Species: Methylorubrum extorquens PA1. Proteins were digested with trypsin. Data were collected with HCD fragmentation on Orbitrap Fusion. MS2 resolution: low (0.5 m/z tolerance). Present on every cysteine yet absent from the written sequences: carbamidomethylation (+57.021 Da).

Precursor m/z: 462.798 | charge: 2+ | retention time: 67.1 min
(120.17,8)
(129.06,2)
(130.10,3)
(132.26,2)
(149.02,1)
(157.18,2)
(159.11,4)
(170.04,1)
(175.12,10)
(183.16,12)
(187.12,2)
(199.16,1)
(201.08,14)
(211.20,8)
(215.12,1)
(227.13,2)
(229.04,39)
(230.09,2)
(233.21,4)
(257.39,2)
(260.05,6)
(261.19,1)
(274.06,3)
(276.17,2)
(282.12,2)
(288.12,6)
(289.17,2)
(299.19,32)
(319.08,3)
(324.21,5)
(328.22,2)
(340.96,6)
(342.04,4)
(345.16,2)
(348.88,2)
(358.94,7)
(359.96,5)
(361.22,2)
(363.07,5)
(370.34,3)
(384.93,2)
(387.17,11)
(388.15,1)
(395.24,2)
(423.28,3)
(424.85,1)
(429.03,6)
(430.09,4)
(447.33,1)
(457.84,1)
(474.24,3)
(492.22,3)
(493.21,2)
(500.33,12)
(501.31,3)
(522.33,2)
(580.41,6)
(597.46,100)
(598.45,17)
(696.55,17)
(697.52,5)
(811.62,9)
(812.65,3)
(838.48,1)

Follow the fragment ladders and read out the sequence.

A precursor at m/z 462.798 with charge 2+ means a neutral mass of 923.581 Da.

y ladder (C-terminus first), start = water + proton (19.018):
y1 175.12: +156.10 = R
y2 274.06: +98.94 = V
y3 387.17: +113.11 = L/I
y4 500.33: +113.16 = L/I
y5 597.46: +97.13 = P
y6 696.55: +99.09 = V
y7 811.62: +115.07 = D
How far from the last y ion to MH+? 112.97 = L/I

Peptide: IDVPLIVR | calculated mass: 923.580 Da. Note that the steps do not separate L from I.

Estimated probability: 99%
Matched peaks: [(157.18, "y1-H2O+"), (175.12, "y1+"), (201.08, "a2+"), (211.20, "b2-H2O+"), (229.04, "b2+"), (274.06, "y2+"), (299.19, "y5++"), (370.34, "y3-NH3+"), (387.17, "y3+"), (388.15, "y3+ isotope"), (500.33, "y4+"), (501.31, "y4+ isotope"), (580.41, "y5-NH3+"), (597.46, "y5+"), (598.45, "y5+ isotope"), (696.55, "y6+"), (697.52, "y6+ isotope"), (811.62, "y7+"), (812.65, "y7+ isotope")]